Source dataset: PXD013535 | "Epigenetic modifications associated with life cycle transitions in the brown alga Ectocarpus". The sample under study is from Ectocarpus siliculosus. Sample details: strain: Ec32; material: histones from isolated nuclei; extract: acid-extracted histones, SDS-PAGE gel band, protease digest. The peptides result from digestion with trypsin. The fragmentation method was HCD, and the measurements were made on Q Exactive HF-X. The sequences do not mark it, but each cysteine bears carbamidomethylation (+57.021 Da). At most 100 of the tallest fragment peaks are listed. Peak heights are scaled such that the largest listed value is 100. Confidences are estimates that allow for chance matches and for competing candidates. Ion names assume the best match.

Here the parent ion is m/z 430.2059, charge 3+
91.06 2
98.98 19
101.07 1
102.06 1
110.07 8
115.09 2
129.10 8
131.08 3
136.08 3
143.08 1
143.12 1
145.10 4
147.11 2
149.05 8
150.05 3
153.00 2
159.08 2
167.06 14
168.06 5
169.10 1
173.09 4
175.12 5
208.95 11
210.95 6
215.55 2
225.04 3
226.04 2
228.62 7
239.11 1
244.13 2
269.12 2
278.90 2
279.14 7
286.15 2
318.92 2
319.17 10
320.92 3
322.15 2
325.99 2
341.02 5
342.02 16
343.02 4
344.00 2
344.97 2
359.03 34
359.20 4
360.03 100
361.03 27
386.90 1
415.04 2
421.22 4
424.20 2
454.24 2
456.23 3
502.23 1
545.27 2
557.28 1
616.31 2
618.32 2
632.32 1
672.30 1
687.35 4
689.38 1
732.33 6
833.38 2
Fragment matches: 175.12 y1 +R, 319.17 y3 +GS, 456.23 y4 +H, 228.62 y4 2+, 557.28 y5 +T, 279.14 y5 2+, 672.30 y6 +D, 502.23 y9 2+ +PAY, 286.15 b2 +ER, 454.24 b4 +PA, 732.33 b6 +YD, 833.38 b7 +T, 269.12 b2-NH3, 102.06 a1, 424.20 precursor-H2O 3+, 110.07 H immonium, 136.08 Y immonium
Hits:
* ERPAYDTHGSR (0.99)
Mods: none; Theoretical neutral mass: 1287.5956 Da; Share of listed intensity explained: 16%; Backbone bonds with an ion: 7 of 10; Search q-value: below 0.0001; Protein: Coatomer subunit alpha (CPC23, D8LL95); Organism: Ectocarpus siliculosus; Observed mass: 1287.596 Da; Order not shown by the fragments: E1-R2, P3-A4, G9-S10